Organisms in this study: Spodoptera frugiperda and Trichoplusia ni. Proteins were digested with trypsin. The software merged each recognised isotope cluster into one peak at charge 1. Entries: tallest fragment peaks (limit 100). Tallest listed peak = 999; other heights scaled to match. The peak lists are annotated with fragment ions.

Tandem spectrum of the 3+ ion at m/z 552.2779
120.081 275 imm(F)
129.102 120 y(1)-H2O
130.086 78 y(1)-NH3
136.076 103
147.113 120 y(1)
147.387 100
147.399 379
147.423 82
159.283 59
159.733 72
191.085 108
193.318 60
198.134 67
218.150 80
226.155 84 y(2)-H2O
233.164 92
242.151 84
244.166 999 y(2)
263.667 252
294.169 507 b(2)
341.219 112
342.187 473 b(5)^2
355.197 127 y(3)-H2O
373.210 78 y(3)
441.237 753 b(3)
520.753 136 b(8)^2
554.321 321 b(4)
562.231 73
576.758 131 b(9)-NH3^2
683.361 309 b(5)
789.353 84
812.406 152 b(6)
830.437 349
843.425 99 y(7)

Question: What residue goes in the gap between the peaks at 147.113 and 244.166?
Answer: The match is proline (P): gap 97.053, residue mass 97.053.

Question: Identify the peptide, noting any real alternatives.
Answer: RHFLEENNELEPK
Match confidence: secure, 99%

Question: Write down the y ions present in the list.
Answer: y1, y2, y3 and y7.

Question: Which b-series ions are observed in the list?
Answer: b2, b3, b4, b5, b6 and b8.